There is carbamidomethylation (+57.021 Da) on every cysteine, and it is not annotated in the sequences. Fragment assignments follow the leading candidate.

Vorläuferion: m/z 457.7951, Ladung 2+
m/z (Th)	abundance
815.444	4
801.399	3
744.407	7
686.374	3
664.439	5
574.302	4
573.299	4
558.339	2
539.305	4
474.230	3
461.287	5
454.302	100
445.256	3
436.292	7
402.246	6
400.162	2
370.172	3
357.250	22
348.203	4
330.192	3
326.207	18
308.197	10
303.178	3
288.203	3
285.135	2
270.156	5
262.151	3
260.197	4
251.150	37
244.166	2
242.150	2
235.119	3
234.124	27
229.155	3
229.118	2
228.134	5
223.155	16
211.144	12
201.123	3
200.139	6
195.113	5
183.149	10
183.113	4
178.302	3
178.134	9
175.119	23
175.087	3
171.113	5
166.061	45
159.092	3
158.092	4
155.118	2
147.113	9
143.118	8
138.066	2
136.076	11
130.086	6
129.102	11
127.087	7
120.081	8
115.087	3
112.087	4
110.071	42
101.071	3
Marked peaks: imm. H 110.071, b2 251.150, y3 357.250, a2 223.155, y1-H2O 129.102, internal LPP 308.197, y1 147.113, y1-NH3 130.086, y6 664.439, b3 348.203, b3-H2O 330.192, b4 445.256, b5 558.339, y2 244.166
Call: HLPPILPK, 99%
PTMs: none
Precursor error: +0.8 ppm
Intensity explained: 29%
Taxon: Scylla paramamosain
Order not fixed by the main ion series: H1-L2

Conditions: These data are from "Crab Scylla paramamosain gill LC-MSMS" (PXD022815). Sample origin: Scylla paramamosain. Protease used: trypsin. The fragmentation method was HCD, and the measurements were made on Orbitrap Fusion Lumos.